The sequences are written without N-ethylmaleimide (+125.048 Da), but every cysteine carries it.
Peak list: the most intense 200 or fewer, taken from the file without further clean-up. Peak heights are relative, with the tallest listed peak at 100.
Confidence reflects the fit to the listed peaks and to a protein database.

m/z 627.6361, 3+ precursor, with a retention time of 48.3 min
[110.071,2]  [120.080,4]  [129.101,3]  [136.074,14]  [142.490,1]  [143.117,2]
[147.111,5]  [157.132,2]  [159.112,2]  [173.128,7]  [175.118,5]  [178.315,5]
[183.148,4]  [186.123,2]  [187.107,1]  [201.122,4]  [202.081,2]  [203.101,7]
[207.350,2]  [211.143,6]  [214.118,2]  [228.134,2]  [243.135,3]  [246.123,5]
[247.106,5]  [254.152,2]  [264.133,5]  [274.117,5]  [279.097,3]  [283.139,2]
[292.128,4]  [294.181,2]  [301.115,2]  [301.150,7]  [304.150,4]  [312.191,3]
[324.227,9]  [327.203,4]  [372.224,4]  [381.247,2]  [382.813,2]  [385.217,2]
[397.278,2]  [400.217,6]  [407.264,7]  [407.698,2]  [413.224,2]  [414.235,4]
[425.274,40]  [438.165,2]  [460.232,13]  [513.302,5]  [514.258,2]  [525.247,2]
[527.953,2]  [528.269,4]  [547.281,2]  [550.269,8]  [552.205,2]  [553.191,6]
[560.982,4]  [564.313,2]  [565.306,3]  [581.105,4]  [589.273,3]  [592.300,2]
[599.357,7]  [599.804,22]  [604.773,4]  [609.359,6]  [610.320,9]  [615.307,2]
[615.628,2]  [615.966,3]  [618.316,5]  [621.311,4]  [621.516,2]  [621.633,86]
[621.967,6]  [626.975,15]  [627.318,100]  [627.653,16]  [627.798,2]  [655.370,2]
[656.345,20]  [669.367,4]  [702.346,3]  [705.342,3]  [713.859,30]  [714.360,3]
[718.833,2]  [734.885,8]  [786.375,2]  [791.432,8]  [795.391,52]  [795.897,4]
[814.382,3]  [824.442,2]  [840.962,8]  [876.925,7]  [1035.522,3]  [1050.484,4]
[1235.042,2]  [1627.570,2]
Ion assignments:
| m/z | ion |
|---|---|
| 136.074 | Y immonium |
| 175.118 | y(1) |
| 264.133 | a(2) |
| 274.117 | b(2)-H2O |
| 279.097 | int YD |
| 292.128 | b(2) |
| 385.217 | int VRE |
| 407.698 | y(7)++ |
| 438.165 | b(3)-NH3 |
| 460.232 | y(4) |
| 525.247 | b(8)-H2O++ |
| 550.269 | y(9)++ |
| 552.205 | b(4)-H2O |
| 553.191 | b(4)-NH3 |
| 589.273 | y(5) |
| 599.804 | y(10)++ |
| 621.633 | p-H2O+++ |
| 621.967 | p-H2O+++ isotope |
| 656.345 | y(11)++ |
| 705.342 | y(12)-NH3++ |
| 713.859 | y(12)++ |
| 714.360 | y(12)++ isotope |
| 786.375 | y(13)-H2O++ |
| 795.391 | y(13)++ |
| 795.897 | y(13)++ isotope |
| 814.382 | y(7) |
| 876.925 | y(14)++ |
| 1050.484 | b(8)-NH3 |
Peptide: QYYDIVREPQEPGMR
Reliability: 0.99
Mods: none
Chemical formula: C82H125N23O26S
Bonds covered: 10 of 14
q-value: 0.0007
From protein: BY PROTMAP: gi|472582587|gb|EMS20265.1| WD repeat protein [Rhodosporidium toruloides NP11] gi|647399093|emb|CDR43533.1| RHTO0S08e02740g1_1 [Rhodosporidium toruloides] (FGENESH: predicted gene_5.367, A0A0K3CIB8)
Position in protein: 181-195

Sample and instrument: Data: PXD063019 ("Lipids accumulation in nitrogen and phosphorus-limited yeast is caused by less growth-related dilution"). The study covers Yarrowia lipolytica and Rhodotorula toruloides. The sample: strain: IFO0880; material: cells; method: label-free data-dependent acquisition, Orbitrap Fusion Lumos. Digested with trypsin. Which fragmentation method? HCD.